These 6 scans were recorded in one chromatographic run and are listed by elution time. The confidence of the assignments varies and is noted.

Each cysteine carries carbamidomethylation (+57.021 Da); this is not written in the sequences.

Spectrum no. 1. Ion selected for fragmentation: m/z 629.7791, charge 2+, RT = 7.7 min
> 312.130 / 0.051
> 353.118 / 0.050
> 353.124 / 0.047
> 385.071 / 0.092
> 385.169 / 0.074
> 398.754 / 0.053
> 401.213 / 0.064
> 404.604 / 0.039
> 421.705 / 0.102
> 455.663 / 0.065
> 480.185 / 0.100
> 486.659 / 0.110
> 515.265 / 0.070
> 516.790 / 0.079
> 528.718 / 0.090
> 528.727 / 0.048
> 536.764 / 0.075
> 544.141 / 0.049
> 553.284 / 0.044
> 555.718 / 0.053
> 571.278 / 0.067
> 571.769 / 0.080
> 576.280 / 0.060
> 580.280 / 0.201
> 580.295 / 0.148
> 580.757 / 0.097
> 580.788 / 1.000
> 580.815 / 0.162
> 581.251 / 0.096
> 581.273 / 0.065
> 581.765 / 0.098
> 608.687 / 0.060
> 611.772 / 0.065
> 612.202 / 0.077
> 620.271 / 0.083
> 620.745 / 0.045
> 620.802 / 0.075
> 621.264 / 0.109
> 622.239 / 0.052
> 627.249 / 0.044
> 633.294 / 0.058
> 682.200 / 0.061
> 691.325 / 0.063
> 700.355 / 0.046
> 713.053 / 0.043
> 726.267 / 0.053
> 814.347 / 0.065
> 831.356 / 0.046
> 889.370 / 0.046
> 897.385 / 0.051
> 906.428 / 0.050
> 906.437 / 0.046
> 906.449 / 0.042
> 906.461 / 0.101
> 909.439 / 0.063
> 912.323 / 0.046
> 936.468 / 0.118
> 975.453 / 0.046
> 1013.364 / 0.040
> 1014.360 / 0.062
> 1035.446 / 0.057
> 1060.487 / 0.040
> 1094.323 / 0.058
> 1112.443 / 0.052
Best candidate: KGS[Phospho]PCQSSTVK
Certainty: 0.98
Other contenders: none in contention
Explained intensity: 27%
Source protein: Unconventional myosin-IXa (MYO9A, B2RTY4)
Order not shown by the fragments: K1-S3, P4-S8
Peak annotations:
> 312.130 / 0.051 [n/a]
> 353.118 / 0.050 [n/a]
> 353.124 / 0.047 [b3]
> 385.071 / 0.092 [n/a]
> 385.169 / 0.074 [n/a]
> 398.754 / 0.053 [n/a]
> 401.213 / 0.064 [n/a]
> 404.604 / 0.039 [n/a]
> 421.705 / 0.102 [n/a]
> 455.663 / 0.065 [n/a]
> 480.185 / 0.100 [n/a]
> 486.659 / 0.110 [n/a]
> 515.265 / 0.070 [n/a]
> 516.790 / 0.079 [n/a]
> 528.718 / 0.090 [n/a]
> 528.727 / 0.048 [n/a]
> 536.764 / 0.075 [n/a]
> 544.141 / 0.049 [n/a]
> 553.284 / 0.044 [n/a]
> 555.718 / 0.053 [n/a]
> 571.278 / 0.067 [n/a]
> 571.769 / 0.080 [n/a]
> 576.280 / 0.060 [n/a]
> 580.280 / 0.201 [n/a]
> 580.295 / 0.148 [n/a]
> 580.757 / 0.097 [n/a]
> 580.788 / 1.000 [prec-H3PO4²⁺]
> 580.815 / 0.162 [n/a]
> 581.251 / 0.096 [n/a]
> 581.273 / 0.065 [n/a]
> 581.765 / 0.098 [n/a]
> 608.687 / 0.060 [n/a]
> 611.772 / 0.065 [n/a]
> 612.202 / 0.077 [n/a]
> 620.271 / 0.083 [n/a]
> 620.745 / 0.045 [n/a]
> 620.802 / 0.075 [n/a]
> 621.264 / 0.109 [prec-NH3²⁺]
> 622.239 / 0.052 [n/a]
> 627.249 / 0.044 [n/a]
> 633.294 / 0.058 [n/a]
> 682.200 / 0.061 [n/a]
> 691.325 / 0.063 [n/a]
> 700.355 / 0.046 [n/a]
> 713.053 / 0.043 [n/a]
> 726.267 / 0.053 [n/a]
> 814.347 / 0.065 [b8-H3PO4]
> 831.356 / 0.046 [n/a]
> 889.370 / 0.046 [n/a]
> 897.385 / 0.051 [n/a]
> 906.428 / 0.050 [n/a]
> 906.437 / 0.046 [y8]
> 906.449 / 0.042 [n/a]
> 906.461 / 0.101 [n/a]
> 909.439 / 0.063 [n/a]
> 912.323 / 0.046 [b8]
> 936.468 / 0.118 [n/a]
> 975.453 / 0.046 [y9-H3PO4]
> 1013.364 / 0.040 [b9]
> 1014.360 / 0.062 [n/a]
> 1035.446 / 0.057 [n/a]
> 1060.487 / 0.040 [n/a]
> 1094.323 / 0.058 [n/a]
> 1112.443 / 0.052 [b10]

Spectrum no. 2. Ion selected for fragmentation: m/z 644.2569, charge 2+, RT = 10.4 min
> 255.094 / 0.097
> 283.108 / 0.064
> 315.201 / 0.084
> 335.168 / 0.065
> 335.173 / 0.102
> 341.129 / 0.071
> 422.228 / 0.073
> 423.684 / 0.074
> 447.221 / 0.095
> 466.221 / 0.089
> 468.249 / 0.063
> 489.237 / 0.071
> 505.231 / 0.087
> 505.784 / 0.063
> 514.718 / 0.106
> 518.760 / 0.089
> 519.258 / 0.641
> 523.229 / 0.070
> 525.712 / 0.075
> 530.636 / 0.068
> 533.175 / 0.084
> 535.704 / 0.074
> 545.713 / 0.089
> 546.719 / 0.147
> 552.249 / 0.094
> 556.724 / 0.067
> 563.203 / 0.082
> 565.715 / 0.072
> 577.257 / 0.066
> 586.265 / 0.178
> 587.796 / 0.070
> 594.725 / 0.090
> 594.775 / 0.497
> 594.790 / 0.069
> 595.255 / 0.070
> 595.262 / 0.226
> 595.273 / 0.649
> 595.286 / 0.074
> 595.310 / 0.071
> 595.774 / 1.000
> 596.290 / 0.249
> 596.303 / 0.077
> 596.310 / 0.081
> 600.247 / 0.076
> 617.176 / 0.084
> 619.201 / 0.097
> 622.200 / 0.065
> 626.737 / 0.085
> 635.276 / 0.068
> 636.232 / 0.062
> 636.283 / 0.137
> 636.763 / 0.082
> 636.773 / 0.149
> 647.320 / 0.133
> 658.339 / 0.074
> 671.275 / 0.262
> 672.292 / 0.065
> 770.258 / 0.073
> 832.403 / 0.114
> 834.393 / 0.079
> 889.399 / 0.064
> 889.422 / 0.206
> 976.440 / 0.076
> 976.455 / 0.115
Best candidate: S[Phospho]GSSGGQQPSGMK
Certainty: 0.65
Other contenders: SGS[Phospho]SGGQQPSGMK 0.30
Source protein: MICOS complex subunit MIC25 (CHCHD6, Q9BRQ6)
Peak annotations for the leading candidate:
> 255.094 / 0.097 [n/a]
> 283.108 / 0.064 [n/a]
> 315.201 / 0.084 [n/a]
> 335.168 / 0.065 [n/a]
> 335.173 / 0.102 [y3]
> 341.129 / 0.071 [n/a]
> 422.228 / 0.073 [n/a]
> 423.684 / 0.074 [n/a]
> 447.221 / 0.095 [n/a]
> 466.221 / 0.089 [n/a]
> 468.249 / 0.063 [n/a]
> 489.237 / 0.071 [n/a]
> 505.231 / 0.087 [n/a]
> 505.784 / 0.063 [n/a]
> 514.718 / 0.106 [n/a]
> 518.760 / 0.089 [n/a]
> 519.258 / 0.641 [y5]
> 523.229 / 0.070 [n/a]
> 525.712 / 0.075 [n/a]
> 530.636 / 0.068 [n/a]
> 533.175 / 0.084 [n/a]
> 535.704 / 0.074 [n/a]
> 545.713 / 0.089 [n/a]
> 546.719 / 0.147 [n/a]
> 552.249 / 0.094 [y12-NH3²⁺]
> 556.724 / 0.067 [n/a]
> 563.203 / 0.082 [n/a]
> 565.715 / 0.072 [n/a]
> 577.257 / 0.066 [n/a]
> 586.265 / 0.178 [n/a]
> 587.796 / 0.070 [n/a]
> 594.725 / 0.090 [n/a]
> 594.775 / 0.497 [n/a]
> 594.790 / 0.069 [n/a]
> 595.255 / 0.070 [n/a]
> 595.262 / 0.226 [prec-H3PO4²⁺]
> 595.273 / 0.649 [n/a]
> 595.286 / 0.074 [n/a]
> 595.310 / 0.071 [n/a]
> 595.774 / 1.000 [n/a]
> 596.290 / 0.249 [n/a]
> 596.303 / 0.077 [n/a]
> 596.310 / 0.081 [n/a]
> 600.247 / 0.076 [n/a]
> 617.176 / 0.084 [n/a]
> 619.201 / 0.097 [n/a]
> 622.200 / 0.065 [n/a]
> 626.737 / 0.085 [n/a]
> 635.276 / 0.068 [n/a]
> 636.232 / 0.062 [n/a]
> 636.283 / 0.137 [n/a]
> 636.763 / 0.082 [n/a]
> 636.773 / 0.149 [n/a]
> 647.320 / 0.133 [y6]
> 658.339 / 0.074 [n/a]
> 671.275 / 0.262 [b8-H3PO4]
> 672.292 / 0.065 [n/a]
> 770.258 / 0.073 [n/a]
> 832.403 / 0.114 [y8]
> 834.393 / 0.079 [n/a]
> 889.399 / 0.064 [n/a]
> 889.422 / 0.206 [y9]
> 976.440 / 0.076 [n/a]
> 976.455 / 0.115 [y10]

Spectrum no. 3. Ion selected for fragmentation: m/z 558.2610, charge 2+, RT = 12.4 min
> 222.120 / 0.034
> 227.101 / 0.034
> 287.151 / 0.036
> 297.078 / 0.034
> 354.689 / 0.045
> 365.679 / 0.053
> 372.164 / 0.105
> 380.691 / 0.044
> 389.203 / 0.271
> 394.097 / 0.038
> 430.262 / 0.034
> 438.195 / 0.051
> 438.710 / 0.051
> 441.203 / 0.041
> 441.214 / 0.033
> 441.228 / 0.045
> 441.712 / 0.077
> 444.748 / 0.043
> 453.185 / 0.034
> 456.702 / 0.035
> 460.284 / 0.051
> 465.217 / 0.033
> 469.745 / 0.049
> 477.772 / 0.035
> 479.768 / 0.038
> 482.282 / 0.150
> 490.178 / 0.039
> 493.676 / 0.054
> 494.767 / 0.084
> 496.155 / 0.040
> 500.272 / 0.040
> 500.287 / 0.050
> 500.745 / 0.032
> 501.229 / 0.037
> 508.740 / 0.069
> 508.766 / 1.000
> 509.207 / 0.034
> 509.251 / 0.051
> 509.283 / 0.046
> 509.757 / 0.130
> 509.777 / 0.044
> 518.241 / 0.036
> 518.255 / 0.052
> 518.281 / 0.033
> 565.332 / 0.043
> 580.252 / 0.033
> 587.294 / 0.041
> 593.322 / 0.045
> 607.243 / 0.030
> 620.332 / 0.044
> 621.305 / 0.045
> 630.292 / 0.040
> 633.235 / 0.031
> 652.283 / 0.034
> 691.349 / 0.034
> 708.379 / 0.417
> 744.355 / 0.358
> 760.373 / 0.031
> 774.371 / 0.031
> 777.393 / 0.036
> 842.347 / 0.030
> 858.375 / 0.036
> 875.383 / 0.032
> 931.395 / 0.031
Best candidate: SFHPEQDAGK
Certainty: 0.90
Other contenders: none in contention
Explained intensity: 14%
Source protein: WD repeat-containing protein 18 (WDR18, Q9BV38)
Order not shown by the fragments: S1-F2, P4-E5, Q6-A8, G9-K10
Peak annotations:
> 222.120 / 0.034 [n/a]
> 227.101 / 0.034 [n/a]
> 287.151 / 0.036 [n/a]
> 297.078 / 0.034 [n/a]
> 354.689 / 0.045 [n/a]
> 365.679 / 0.053 [n/a]
> 372.164 / 0.105 [b3]
> 380.691 / 0.044 [n/a]
> 389.203 / 0.271 [n/a]
> 394.097 / 0.038 [n/a]
> 430.262 / 0.034 [n/a]
> 438.195 / 0.051 [n/a]
> 438.710 / 0.051 [n/a]
> 441.203 / 0.041 [n/a]
> 441.214 / 0.033 [y8²⁺]
> 441.228 / 0.045 [n/a]
> 441.712 / 0.077 [n/a]
> 444.748 / 0.043 [n/a]
> 453.185 / 0.034 [n/a]
> 456.702 / 0.035 [b8²⁺]
> 460.284 / 0.051 [n/a]
> 465.217 / 0.033 [n/a]
> 469.745 / 0.049 [n/a]
> 477.772 / 0.035 [n/a]
> 479.768 / 0.038 [n/a]
> 482.282 / 0.150 [n/a]
> 490.178 / 0.039 [n/a]
> 493.676 / 0.054 [n/a]
> 494.767 / 0.084 [n/a]
> 496.155 / 0.040 [n/a]
> 500.272 / 0.040 [n/a]
> 500.287 / 0.050 [n/a]
> 500.745 / 0.032 [n/a]
> 501.229 / 0.037 [y5-NH3]
> 508.740 / 0.069 [n/a]
> 508.766 / 1.000 [n/a]
> 509.207 / 0.034 [n/a]
> 509.251 / 0.051 [n/a]
> 509.283 / 0.046 [n/a]
> 509.757 / 0.130 [n/a]
> 509.777 / 0.044 [n/a]
> 518.241 / 0.036 [n/a]
> 518.255 / 0.052 [y5]
> 518.281 / 0.033 [n/a]
> 565.332 / 0.043 [n/a]
> 580.252 / 0.033 [b5-H2O]
> 587.294 / 0.041 [n/a]
> 593.322 / 0.045 [n/a]
> 607.243 / 0.030 [n/a]
> 620.332 / 0.044 [n/a]
> 621.305 / 0.045 [n/a]
> 630.292 / 0.040 [n/a]
> 633.235 / 0.031 [n/a]
> 652.283 / 0.034 [n/a]
> 691.349 / 0.034 [n/a]
> 708.379 / 0.417 [n/a]
> 744.355 / 0.358 [y7]
> 760.373 / 0.031 [n/a]
> 774.371 / 0.031 [n/a]
> 777.393 / 0.036 [n/a]
> 842.347 / 0.030 [n/a]
> 858.375 / 0.036 [n/a]
> 875.383 / 0.032 [n/a]
> 931.395 / 0.031 [n/a]

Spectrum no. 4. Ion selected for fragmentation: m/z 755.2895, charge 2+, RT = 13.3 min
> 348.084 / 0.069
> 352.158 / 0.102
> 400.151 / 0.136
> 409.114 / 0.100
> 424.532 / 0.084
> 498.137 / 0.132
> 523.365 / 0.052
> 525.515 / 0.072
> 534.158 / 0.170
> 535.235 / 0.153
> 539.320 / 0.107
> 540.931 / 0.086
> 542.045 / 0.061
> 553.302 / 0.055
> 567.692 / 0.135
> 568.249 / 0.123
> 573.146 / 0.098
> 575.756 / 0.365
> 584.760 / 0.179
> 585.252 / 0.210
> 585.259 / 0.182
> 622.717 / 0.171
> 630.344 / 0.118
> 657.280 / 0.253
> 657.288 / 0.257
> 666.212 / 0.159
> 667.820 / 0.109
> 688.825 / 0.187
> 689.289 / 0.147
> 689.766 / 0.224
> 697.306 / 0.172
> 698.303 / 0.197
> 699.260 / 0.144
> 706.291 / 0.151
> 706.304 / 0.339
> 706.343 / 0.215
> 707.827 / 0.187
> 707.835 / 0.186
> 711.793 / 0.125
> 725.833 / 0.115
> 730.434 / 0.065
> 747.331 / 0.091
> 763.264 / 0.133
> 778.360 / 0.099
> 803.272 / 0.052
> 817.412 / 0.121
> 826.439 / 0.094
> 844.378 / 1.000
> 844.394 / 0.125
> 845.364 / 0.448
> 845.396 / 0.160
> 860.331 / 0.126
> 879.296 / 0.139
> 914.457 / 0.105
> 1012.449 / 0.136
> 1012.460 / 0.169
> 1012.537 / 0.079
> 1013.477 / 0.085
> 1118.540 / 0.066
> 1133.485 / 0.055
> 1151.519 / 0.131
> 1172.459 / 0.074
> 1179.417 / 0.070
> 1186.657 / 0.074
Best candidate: NESS[Phospho]PAPPDSDADK
Certainty: 0.80
Other contenders: NES[Phospho]SPAPPDSDADK 0.10
Source protein: Nonsense-mediated mRNA decay factor SMG8 (SMG8, Q8ND04)
Peak annotations for the leading candidate:
> 348.084 / 0.069 [n/a]
> 352.158 / 0.102 [n/a]
> 400.151 / 0.136 [b4-H3PO4]
> 409.114 / 0.100 [n/a]
> 424.532 / 0.084 [n/a]
> 498.137 / 0.132 [n/a]
> 523.365 / 0.052 [n/a]
> 525.515 / 0.072 [n/a]
> 534.158 / 0.170 [n/a]
> 535.235 / 0.153 [y5]
> 539.320 / 0.107 [n/a]
> 540.931 / 0.086 [n/a]
> 542.045 / 0.061 [n/a]
> 553.302 / 0.055 [n/a]
> 567.692 / 0.135 [n/a]
> 568.249 / 0.123 [n/a]
> 573.146 / 0.098 [n/a]
> 575.756 / 0.365 [n/a]
> 584.760 / 0.179 [y12-H3PO4²⁺]
> 585.252 / 0.210 [n/a]
> 585.259 / 0.182 [y12-H3PO4²⁺+i]
> 622.717 / 0.171 [n/a]
> 630.344 / 0.118 [n/a]
> 657.280 / 0.253 [n/a]
> 657.288 / 0.257 [n/a]
> 666.212 / 0.159 [b6]
> 667.820 / 0.109 [n/a]
> 688.825 / 0.187 [n/a]
> 689.289 / 0.147 [n/a]
> 689.766 / 0.224 [n/a]
> 697.306 / 0.172 [n/a]
> 698.303 / 0.197 [n/a]
> 699.260 / 0.144 [n/a]
> 706.291 / 0.151 [n/a]
> 706.304 / 0.339 [prec-H3PO4²⁺]
> 706.343 / 0.215 [n/a]
> 707.827 / 0.187 [n/a]
> 707.835 / 0.186 [n/a]
> 711.793 / 0.125 [n/a]
> 725.833 / 0.115 [n/a]
> 730.434 / 0.065 [n/a]
> 747.331 / 0.091 [n/a]
> 763.264 / 0.133 [b7]
> 778.360 / 0.099 [n/a]
> 803.272 / 0.052 [n/a]
> 817.412 / 0.121 [n/a]
> 826.439 / 0.094 [n/a]
> 844.378 / 1.000 [y8]
> 844.394 / 0.125 [n/a]
> 845.364 / 0.448 [n/a]
> 845.396 / 0.160 [n/a]
> 860.331 / 0.126 [n/a]
> 879.296 / 0.139 [n/a]
> 914.457 / 0.105 [n/a]
> 1012.449 / 0.136 [n/a]
> 1012.460 / 0.169 [y10]
> 1012.537 / 0.079 [n/a]
> 1013.477 / 0.085 [n/a]
> 1118.540 / 0.066 [n/a]
> 1133.485 / 0.055 [n/a]
> 1151.519 / 0.131 [n/a]
> 1172.459 / 0.074 [n/a]
> 1179.417 / 0.070 [n/a]
> 1186.657 / 0.074 [n/a]

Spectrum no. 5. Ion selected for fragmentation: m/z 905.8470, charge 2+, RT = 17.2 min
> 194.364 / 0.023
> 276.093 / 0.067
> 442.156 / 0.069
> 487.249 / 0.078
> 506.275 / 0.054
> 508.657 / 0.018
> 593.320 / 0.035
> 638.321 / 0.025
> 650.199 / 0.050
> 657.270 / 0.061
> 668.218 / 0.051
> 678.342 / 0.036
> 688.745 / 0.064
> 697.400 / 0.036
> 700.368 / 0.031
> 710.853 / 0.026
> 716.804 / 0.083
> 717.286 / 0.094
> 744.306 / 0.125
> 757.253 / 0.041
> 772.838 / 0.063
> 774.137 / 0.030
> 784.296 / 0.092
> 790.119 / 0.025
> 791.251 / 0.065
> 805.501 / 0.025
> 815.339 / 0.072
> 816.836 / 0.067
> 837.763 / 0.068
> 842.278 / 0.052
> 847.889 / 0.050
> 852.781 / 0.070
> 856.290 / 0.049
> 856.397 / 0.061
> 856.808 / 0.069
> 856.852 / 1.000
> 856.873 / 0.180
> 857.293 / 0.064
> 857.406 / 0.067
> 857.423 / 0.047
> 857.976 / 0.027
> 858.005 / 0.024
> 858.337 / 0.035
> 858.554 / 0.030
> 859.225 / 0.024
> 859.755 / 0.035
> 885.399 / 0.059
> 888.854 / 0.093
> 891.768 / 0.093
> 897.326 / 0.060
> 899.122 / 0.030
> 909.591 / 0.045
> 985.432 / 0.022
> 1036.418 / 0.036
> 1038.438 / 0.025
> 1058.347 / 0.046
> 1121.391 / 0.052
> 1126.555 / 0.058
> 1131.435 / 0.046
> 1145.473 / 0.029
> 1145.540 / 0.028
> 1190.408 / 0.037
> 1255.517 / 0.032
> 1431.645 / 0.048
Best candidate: T[Phospho]PTCQSSTDCSPYAR
Certainty: 0.80
Other contenders: none in contention
Peak annotations:
> 194.364 / 0.023 [n/a]
> 276.093 / 0.067 [n/a]
> 442.156 / 0.069 [n/a]
> 487.249 / 0.078 [n/a]
> 506.275 / 0.054 [y4]
> 508.657 / 0.018 [n/a]
> 593.320 / 0.035 [n/a]
> 638.321 / 0.025 [n/a]
> 650.199 / 0.050 [b5-H2O]
> 657.270 / 0.061 [b6-H3PO4]
> 668.218 / 0.051 [b5]
> 678.342 / 0.036 [n/a]
> 688.745 / 0.064 [n/a]
> 697.400 / 0.036 [n/a]
> 700.368 / 0.031 [n/a]
> 710.853 / 0.026 [n/a]
> 716.804 / 0.083 [n/a]
> 717.286 / 0.094 [n/a]
> 744.306 / 0.125 [b7-H3PO4]
> 757.253 / 0.041 [n/a]
> 772.838 / 0.063 [n/a]
> 774.137 / 0.030 [n/a]
> 784.296 / 0.092 [n/a]
> 790.119 / 0.025 [n/a]
> 791.251 / 0.065 [n/a]
> 805.501 / 0.025 [n/a]
> 815.339 / 0.072 [y14²⁺]
> 816.836 / 0.067 [n/a]
> 837.763 / 0.068 [n/a]
> 842.278 / 0.052 [b7]
> 847.889 / 0.050 [n/a]
> 852.781 / 0.070 [n/a]
> 856.290 / 0.049 [n/a]
> 856.397 / 0.061 [n/a]
> 856.808 / 0.069 [n/a]
> 856.852 / 1.000 [prec-H3PO4²⁺]
> 856.873 / 0.180 [n/a]
> 857.293 / 0.064 [n/a]
> 857.406 / 0.067 [n/a]
> 857.423 / 0.047 [n/a]
> 857.976 / 0.027 [n/a]
> 858.005 / 0.024 [n/a]
> 858.337 / 0.035 [n/a]
> 858.554 / 0.030 [n/a]
> 859.225 / 0.024 [n/a]
> 859.755 / 0.035 [n/a]
> 885.399 / 0.059 [n/a]
> 888.854 / 0.093 [n/a]
> 891.768 / 0.093 [n/a]
> 897.326 / 0.060 [prec-NH3²⁺]
> 899.122 / 0.030 [n/a]
> 909.591 / 0.045 [n/a]
> 985.432 / 0.022 [n/a]
> 1036.418 / 0.036 [n/a]
> 1038.438 / 0.025 [y9-H2O]
> 1058.347 / 0.046 [b9]
> 1121.391 / 0.052 [n/a]
> 1126.555 / 0.058 [n/a]
> 1131.435 / 0.046 [n/a]
> 1145.473 / 0.029 [n/a]
> 1145.540 / 0.028 [n/a]
> 1190.408 / 0.037 [n/a]
> 1255.517 / 0.032 [n/a]
> 1431.645 / 0.048 [n/a]

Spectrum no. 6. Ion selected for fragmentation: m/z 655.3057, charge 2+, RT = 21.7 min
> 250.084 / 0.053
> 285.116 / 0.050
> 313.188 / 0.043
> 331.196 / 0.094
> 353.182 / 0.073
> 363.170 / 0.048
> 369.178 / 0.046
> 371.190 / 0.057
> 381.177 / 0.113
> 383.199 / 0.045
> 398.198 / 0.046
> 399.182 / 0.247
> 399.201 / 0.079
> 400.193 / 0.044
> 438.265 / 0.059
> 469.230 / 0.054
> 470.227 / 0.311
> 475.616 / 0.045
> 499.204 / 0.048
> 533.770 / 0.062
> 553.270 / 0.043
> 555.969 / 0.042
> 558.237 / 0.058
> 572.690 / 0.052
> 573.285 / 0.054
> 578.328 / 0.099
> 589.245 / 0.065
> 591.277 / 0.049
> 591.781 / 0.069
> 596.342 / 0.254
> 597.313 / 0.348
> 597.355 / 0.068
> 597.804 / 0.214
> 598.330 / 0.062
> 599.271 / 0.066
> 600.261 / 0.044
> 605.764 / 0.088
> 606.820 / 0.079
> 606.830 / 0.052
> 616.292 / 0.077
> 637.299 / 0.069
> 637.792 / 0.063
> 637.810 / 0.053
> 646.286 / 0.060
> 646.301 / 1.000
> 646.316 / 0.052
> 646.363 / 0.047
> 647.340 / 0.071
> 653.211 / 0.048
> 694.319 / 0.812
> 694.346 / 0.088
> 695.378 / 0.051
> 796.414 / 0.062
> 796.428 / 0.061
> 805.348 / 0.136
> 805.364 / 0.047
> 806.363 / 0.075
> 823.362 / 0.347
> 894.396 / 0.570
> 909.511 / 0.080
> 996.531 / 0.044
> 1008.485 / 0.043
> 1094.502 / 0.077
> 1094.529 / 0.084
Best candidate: QSSLAEPVS[Phospho]PSK
Certainty: 0.95
Other contenders: QSSLAEPVSPS[Phospho]K 0.05
Explained intensity: 59%
Source protein: A-kinase anchor protein 10, mitochondrial (AKAP10, O43572)
Order not shown by the fragments: S3-L4, P7-S9, P10-K12
Peak annotations for the leading candidate:
> 250.084 / 0.053 [n/a]
> 285.116 / 0.050 [b3-H2O]
> 313.188 / 0.043 [y3-H2O]
> 331.196 / 0.094 [y3]
> 353.182 / 0.073 [n/a]
> 363.170 / 0.048 [n/a]
> 369.178 / 0.046 [n/a]
> 371.190 / 0.057 [n/a]
> 381.177 / 0.113 [n/a]
> 383.199 / 0.045 [n/a]
> 398.198 / 0.046 [b4-H2O]
> 399.182 / 0.247 [b4-NH3]
> 399.201 / 0.079 [n/a]
> 400.193 / 0.044 [n/a]
> 438.265 / 0.059 [n/a]
> 469.230 / 0.054 [n/a]
> 470.227 / 0.311 [b5-NH3]
> 475.616 / 0.045 [n/a]
> 499.204 / 0.048 [n/a]
> 533.770 / 0.062 [n/a]
> 553.270 / 0.043 [n/a]
> 555.969 / 0.042 [n/a]
> 558.237 / 0.058 [n/a]
> 572.690 / 0.052 [n/a]
> 573.285 / 0.054 [n/a]
> 578.328 / 0.099 [n/a]
> 589.245 / 0.065 [n/a]
> 591.277 / 0.049 [y11²⁺]
> 591.781 / 0.069 [y11²⁺+i]
> 596.342 / 0.254 [y6-H3PO4]
> 597.313 / 0.348 [n/a]
> 597.355 / 0.068 [n/a]
> 597.804 / 0.214 [n/a]
> 598.330 / 0.062 [n/a]
> 599.271 / 0.066 [b6-NH3]
> 600.261 / 0.044 [n/a]
> 605.764 / 0.088 [n/a]
> 606.820 / 0.079 [n/a]
> 606.830 / 0.052 [n/a]
> 616.292 / 0.077 [b6]
> 637.299 / 0.069 [n/a]
> 637.792 / 0.063 [n/a]
> 637.810 / 0.053 [n/a]
> 646.286 / 0.060 [n/a]
> 646.301 / 1.000 [prec-H2O²⁺]
> 646.316 / 0.052 [n/a]
> 646.363 / 0.047 [n/a]
> 647.340 / 0.071 [n/a]
> 653.211 / 0.048 [n/a]
> 694.319 / 0.812 [y6]
> 694.346 / 0.088 [n/a]
> 695.378 / 0.051 [n/a]
> 796.414 / 0.062 [y8-H3PO4]
> 796.428 / 0.061 [n/a]
> 805.348 / 0.136 [y7-H2O]
> 805.364 / 0.047 [n/a]
> 806.363 / 0.075 [n/a]
> 823.362 / 0.347 [y7]
> 894.396 / 0.570 [y8]
> 909.511 / 0.080 [y9-H3PO4]
> 996.531 / 0.044 [y10-H3PO4]
> 1008.485 / 0.043 [n/a]
> 1094.502 / 0.077 [y10]
> 1094.529 / 0.084 [n/a]

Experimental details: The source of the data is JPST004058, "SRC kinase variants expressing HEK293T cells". Material from Homo sapiens was analysed. Recorded for this sample: strain: HEK293T; material: cell lysate; extract: TiO2 phosphopeptide enrichment; genotype: GFP only (control). The enzyme used for digestion was trypsin.